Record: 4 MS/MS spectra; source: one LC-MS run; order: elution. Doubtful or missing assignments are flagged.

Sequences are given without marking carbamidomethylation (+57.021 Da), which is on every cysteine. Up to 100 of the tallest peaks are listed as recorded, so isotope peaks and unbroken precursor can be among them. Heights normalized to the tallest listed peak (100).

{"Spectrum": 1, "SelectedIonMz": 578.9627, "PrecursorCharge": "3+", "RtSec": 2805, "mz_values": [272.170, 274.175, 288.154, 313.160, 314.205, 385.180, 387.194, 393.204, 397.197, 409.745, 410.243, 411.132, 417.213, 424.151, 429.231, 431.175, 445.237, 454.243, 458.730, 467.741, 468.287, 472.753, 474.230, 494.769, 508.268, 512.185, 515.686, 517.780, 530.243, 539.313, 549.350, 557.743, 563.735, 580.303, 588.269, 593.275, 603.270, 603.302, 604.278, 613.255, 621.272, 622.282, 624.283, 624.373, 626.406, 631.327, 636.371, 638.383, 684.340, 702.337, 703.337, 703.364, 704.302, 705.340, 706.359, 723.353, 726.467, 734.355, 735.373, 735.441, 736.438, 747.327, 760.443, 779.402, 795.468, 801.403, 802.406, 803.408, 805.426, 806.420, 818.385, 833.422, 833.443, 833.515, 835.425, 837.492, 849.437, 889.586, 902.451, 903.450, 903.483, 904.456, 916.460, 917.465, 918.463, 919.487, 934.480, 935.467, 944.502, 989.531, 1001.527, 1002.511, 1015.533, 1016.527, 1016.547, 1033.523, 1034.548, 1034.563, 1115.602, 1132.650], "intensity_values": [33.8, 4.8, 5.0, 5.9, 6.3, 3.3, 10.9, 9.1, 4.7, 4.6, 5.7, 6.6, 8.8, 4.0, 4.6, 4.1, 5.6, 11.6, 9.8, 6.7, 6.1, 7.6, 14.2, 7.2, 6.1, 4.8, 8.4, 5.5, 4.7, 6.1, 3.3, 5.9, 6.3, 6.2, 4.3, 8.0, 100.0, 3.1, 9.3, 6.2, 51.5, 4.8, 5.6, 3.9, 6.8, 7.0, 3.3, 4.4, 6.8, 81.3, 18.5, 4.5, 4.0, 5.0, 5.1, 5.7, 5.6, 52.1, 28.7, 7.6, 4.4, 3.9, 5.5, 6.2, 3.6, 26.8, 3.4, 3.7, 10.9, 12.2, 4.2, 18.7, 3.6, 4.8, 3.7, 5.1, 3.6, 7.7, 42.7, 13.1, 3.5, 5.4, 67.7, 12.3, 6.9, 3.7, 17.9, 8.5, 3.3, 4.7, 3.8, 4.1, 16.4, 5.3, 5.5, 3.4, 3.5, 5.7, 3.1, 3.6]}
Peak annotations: 272.17 = y2, 387.19 = y3, 474.23 = y4, 603.27 = y5, 702.34 = y6, 801.40 = y7, 902.45 = y8, 1001.53 = y9, 411.13 = b3, 621.27 = b5, 734.36 = b6, 833.42 = b7, 417.21 = b7++, 934.48 = b8, 467.74 = b8++, 631.33 = b11++, 313.16 = b3-H3PO4, 636.37 = b6-H3PO4, 735.44 = b7-H3PO4, 916.46 = b8-H2O, 458.73 = b8-H2O++, 1015.53 = b9-H2O, 468.29 = b9-H3PO4++, 508.27 = b9-H2O++, 723.35 = b13-H2O++, 593.28 = a5, 706.36 = a6, 805.43 = a7, 314.21 = internal-LVT, 429.23 = internal-TVVE, 431.18 = internal-VESD, 604.28 = y5 M+1, 703.34 = y6 M+1, 736.44 = b7-H3PO4 M+1, 802.41 = y7 M+1, 903.45 = y8 M+1, 904.46 = y8 M+2, 917.47 = b8-H2O M+1, 918.46 = b8-H2O M+2
Peptide: SRS(ph)PLLVTVVESDPR
Match probability: 90%
Other possibilities: S(ph)RSPLLVTVVESDPR (confidence 10%)
Positional isomers that this scan does not fully resolve.
Mods: phosphorylation on S3; Backbone bonds with an ion: 10 of 14; Protein: Protein TASOR 2 (TASOR2, Q5VWN6); Precursor neutral mass: 1733.866 Da; Residues the ladder does not order: S1-S3, P4-L5, P14-R15

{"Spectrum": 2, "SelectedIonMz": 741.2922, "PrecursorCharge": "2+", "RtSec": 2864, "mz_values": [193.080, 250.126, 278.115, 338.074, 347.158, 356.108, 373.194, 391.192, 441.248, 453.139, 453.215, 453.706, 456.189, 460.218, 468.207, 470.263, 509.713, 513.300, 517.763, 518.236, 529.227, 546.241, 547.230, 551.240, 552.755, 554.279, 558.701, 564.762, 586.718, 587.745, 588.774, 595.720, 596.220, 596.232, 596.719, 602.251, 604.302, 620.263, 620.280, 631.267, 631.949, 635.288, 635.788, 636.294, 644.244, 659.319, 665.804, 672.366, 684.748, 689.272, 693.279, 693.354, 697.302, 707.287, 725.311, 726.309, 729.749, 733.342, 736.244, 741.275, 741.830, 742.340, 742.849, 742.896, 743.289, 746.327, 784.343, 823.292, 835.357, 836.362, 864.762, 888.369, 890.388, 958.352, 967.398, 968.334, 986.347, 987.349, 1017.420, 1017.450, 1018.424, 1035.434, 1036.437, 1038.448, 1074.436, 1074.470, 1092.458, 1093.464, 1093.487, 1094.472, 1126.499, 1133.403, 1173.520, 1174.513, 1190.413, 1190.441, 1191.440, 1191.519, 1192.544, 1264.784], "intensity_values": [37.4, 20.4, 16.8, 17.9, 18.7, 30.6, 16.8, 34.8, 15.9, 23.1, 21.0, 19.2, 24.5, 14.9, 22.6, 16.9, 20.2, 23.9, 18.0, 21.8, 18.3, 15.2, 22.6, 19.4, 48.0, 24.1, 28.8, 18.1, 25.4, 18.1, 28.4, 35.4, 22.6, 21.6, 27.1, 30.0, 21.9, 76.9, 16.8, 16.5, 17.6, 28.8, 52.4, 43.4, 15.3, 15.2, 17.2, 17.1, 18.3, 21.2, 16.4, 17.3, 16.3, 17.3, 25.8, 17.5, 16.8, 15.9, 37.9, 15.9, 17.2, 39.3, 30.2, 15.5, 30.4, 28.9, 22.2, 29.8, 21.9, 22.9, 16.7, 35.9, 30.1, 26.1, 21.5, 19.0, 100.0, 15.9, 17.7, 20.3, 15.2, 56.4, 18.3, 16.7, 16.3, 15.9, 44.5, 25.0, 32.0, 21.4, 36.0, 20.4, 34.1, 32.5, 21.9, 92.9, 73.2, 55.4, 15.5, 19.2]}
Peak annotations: 193.08 = y2, 746.33 = y7, 1126.50 = y11, 453.14 = b4, 736.24 = b7, 823.29 = b8, 986.35 = b9, 1133.40 = b10, 1190.44 = b11, 338.07 = b3-H2O, 725.31 = b8-H3PO4, 888.37 = b9-H3PO4, 968.33 = b9-H2O, 1035.43 = b10-H3PO4, 1092.46 = b11-H3PO4, 1191.52 = b12-H3PO4, 958.35 = a9, 468.21 = internal-PPGES, 631.27 = internal-PPGESY, 726.31 = b8-H3PO4 M+1, 987.35 = b9 M+1, 1036.44 = b10-H3PO4 M+1, 1093.46 = b11-H3PO4 M+1, 1094.47 = b11-H3PO4 M+2, 1191.44 = b11 M+1
Peptide: S(ph)STPPGESYFGVSS
Match probability: 95%
Mods: phosphorylation on S1; Backbone bonds with an ion: 8 of 13; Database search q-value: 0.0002; Protein: Serine/arginine repetitive matrix protein 2 (SRRM2, Q9UQ35); Precursor neutral mass: 1480.570 Da; Termini: one end was not made by the enzyme; Residues the ladder does not order: S1-T3, P5-E7

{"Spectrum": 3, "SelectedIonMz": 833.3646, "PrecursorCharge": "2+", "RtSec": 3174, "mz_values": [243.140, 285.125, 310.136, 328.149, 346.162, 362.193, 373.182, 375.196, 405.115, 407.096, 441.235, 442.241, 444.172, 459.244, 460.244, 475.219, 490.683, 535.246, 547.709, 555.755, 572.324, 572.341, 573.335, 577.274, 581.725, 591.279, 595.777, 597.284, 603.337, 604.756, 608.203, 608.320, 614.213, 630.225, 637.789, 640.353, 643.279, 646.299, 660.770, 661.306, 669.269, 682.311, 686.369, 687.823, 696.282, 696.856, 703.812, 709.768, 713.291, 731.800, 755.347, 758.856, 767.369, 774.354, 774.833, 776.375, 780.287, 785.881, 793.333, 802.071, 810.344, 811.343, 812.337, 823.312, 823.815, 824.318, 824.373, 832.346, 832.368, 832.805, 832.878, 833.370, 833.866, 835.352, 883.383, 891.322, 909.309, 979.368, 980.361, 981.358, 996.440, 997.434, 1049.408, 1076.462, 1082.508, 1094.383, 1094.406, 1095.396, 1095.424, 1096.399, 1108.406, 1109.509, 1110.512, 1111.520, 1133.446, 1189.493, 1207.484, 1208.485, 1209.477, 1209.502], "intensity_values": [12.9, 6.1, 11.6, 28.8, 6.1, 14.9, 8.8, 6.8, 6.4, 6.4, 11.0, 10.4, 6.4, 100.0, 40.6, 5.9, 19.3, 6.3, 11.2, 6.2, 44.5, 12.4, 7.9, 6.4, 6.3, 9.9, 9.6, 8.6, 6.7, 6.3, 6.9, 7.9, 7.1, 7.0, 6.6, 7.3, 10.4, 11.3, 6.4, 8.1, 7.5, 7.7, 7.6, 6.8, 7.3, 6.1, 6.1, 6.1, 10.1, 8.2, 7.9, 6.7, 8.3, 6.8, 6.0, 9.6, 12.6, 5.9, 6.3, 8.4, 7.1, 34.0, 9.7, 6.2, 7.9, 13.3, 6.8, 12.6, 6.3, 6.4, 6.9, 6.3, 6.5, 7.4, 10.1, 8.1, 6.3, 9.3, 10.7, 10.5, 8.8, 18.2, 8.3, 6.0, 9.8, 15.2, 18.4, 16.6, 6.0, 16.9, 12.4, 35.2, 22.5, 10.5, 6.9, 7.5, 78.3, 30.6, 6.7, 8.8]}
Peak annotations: 362.19 = y3, 459.24 = y4, 572.32 = y5, 686.37 = y6, 780.29 = b7, 909.31 = b8, 980.36 = b9, 1094.41 = b10, 1207.48 = b11, 441.24 = y4-H2O, 682.31 = b7-H3PO4, 811.34 = b8-H3PO4, 891.32 = b8-H2O, 996.44 = b10-H3PO4, 1109.51 = b11-H3PO4, 1189.49 = b11-H2O, 824.37 = precursor-H2O++, 833.37 = precursor++, 328.15 = internal-PTE, 444.17 = internal-EEAN, 460.24 = y4 M+1, 833.87 = precursor++ M+1, 981.36 = b9 M+1, 1110.51 = b11-H3PO4 M+1, 1111.52 = b11-H3PO4 M+2, 1208.49 = b11 M+1
Peptide: VEGS(ph)PTEEANLPTEL
Match probability: 70%
Other possibilities: VEGSPT(ph)EEANLPTEL (confidence 20%)
Positional isomers that this scan does not fully resolve.
Protein: Lipopolysaccharide-responsive and beige-like anchor protein (LRBA, P50851); Precursor neutral mass: 1664.715 Da

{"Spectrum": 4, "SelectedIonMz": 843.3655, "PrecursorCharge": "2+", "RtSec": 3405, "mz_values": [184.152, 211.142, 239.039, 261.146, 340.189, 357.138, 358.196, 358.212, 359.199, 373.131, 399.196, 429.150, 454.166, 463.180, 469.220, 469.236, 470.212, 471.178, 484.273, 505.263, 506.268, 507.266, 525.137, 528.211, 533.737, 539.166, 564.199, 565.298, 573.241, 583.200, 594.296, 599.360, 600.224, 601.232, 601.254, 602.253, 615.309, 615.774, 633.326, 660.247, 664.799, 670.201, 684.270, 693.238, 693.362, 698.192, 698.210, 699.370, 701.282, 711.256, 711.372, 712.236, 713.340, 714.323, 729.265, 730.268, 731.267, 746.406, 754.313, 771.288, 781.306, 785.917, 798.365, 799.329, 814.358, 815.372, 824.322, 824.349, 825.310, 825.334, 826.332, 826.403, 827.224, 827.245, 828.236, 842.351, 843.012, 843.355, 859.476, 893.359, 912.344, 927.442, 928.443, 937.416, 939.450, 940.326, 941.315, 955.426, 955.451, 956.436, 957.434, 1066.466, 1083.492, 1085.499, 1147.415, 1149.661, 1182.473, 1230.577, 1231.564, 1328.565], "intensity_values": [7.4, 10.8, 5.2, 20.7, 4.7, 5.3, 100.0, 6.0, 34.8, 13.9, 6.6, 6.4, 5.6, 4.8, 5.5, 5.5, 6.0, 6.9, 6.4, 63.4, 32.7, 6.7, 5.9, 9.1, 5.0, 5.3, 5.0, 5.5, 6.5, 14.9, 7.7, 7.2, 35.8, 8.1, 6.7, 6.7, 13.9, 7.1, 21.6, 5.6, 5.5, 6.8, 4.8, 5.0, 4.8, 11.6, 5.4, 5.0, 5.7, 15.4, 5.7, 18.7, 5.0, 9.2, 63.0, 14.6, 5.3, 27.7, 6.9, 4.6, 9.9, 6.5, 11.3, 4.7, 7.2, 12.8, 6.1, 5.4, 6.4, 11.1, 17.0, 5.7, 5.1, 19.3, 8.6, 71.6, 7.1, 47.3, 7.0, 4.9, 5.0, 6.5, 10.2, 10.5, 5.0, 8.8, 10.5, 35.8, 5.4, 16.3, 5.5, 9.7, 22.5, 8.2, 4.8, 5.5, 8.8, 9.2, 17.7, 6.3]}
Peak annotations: 261.15 = y2, 358.20 = y3, 505.26 = y4, 633.33 = y5, 746.41 = y6, 859.48 = y7, 239.04 = b2, 698.21 = b6, 827.25 = b7, 940.33 = b8, 1328.57 = b11, 340.19 = y3-H2O, 615.31 = y5-H2O, 357.14 = b4-H3PO4, 471.18 = b5-H3PO4, 600.22 = b6-H3PO4, 729.27 = b7-H3PO4, 955.43 = b9-H3PO4, 1083.49 = b10-H3PO4, 1230.58 = b11-H3PO4, 670.20 = a6, 211.14 = internal-PL, 358.21 = internal-FPL, 484.27 = internal-ELLQ, 359.20 = y3 M+1, 506.27 = y4 M+1, 601.23 = b6-H3PO4 M+1, 730.27 = b7-H3PO4 M+1, 731.27 = b7-H3PO4 M+2, 956.44 = b9-H3PO4 M+1, 957.43 = b9-H3PO4 M+2
Peptide: AS(ph)TDNEELLQFPLE
Match probability: 65%
Other possibilities: AST(ph)DNEELLQFPLE (confidence 35%)
Positional isomers that this scan does not fully resolve.
Protein: C2 domain-containing protein 5 (C2CD5, Q86YS7); Precursor neutral mass: 1684.716 Da

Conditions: The biological source of the sample is Homo sapiens. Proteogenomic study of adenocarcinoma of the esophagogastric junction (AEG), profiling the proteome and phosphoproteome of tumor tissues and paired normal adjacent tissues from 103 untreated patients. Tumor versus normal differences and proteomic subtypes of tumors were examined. Peptides were produced with trypsin as the protease. Note that the instrument was autoflex.